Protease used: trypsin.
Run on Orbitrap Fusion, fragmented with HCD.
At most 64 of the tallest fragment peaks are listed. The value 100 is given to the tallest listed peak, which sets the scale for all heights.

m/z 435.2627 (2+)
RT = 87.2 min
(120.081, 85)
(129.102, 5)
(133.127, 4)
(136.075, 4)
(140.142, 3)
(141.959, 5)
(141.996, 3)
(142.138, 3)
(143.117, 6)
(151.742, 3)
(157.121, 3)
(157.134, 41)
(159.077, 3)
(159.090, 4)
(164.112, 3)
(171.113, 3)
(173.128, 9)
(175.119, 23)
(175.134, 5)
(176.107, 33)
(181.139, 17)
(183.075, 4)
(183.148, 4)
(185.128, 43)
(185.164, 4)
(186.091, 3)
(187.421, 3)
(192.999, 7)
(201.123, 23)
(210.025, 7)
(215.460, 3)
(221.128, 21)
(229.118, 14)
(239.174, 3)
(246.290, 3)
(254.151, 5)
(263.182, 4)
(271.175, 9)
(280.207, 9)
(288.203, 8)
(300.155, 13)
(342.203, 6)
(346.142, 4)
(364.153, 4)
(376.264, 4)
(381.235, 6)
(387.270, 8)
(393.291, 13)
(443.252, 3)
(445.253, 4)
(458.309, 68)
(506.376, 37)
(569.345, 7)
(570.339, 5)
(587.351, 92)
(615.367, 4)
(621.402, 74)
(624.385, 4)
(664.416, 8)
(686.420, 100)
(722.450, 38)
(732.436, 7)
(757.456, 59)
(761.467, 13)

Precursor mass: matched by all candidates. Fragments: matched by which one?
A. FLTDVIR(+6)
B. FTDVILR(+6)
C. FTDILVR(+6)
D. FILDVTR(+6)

Best fit: C

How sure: 0.99
Peak identities: 120.081 = Imm-F, 164.112 = y1-NH3, 181.139 = y1, 221.128 = a2, 263.182 = y2-NH3, 280.207 = y2, 342.203 = internal DIL, 346.142 = b3-H2O, 364.153 = b3, 376.264 = y3-NH3, 393.291 = y3, 443.252 = internal TDIL, 506.376 = y4, 621.402 = y5, 722.450 = y6